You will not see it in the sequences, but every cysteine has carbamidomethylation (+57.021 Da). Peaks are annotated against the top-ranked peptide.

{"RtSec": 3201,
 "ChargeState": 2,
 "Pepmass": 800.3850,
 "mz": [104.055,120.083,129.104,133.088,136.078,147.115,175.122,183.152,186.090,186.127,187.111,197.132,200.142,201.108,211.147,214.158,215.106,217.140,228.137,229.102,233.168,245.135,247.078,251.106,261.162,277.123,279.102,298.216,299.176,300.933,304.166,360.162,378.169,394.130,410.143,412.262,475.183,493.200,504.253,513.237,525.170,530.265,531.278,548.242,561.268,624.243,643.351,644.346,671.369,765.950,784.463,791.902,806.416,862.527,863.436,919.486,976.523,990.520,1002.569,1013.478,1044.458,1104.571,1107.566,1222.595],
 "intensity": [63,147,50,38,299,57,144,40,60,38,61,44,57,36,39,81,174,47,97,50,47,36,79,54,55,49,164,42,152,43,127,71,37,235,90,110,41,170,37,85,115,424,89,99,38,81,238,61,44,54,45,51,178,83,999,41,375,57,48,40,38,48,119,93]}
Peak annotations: {"104.055": "imm(M)", "136.078": "imm(Y)", "175.122": "y1", "183.152": "LP-CO internal", "187.111": "a2", "211.147": "LP internal", "215.106": "b2", "217.140": "MI-CO internal", "245.135": "MI internal", "247.078": "DM internal", "251.106": "DY-CO internal", "279.102": "DY internal", "304.166": "y2", "360.162": "b3-H2O", "378.169": "b3", "394.130": "DYD internal", "410.143": "YDM internal", "493.200": "b4", "513.237": "y4-NH3", "525.170": "DYDM internal", "530.265": "y4", "624.243": "b5", "643.351": "y5", "806.416": "y6", "863.436": "y7", "976.523": "y8", "1107.566": "y9", "1222.595": "y10"}
Ranking:
1) VDYDMIGYLPEER (99%)
Modifications: none | Chemical formula: C71H106N16O24S | Bond coverage: 10 of 12 | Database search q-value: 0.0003

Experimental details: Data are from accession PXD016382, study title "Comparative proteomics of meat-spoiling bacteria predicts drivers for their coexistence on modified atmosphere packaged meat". Sample conditions: material: bacterial cells; medium: meat simulation medium; time: exponential growth phase. Proteolytic enzyme: trypsin. The fragmentation method was HCD, and the measurements were made on Q Exactive HF-X.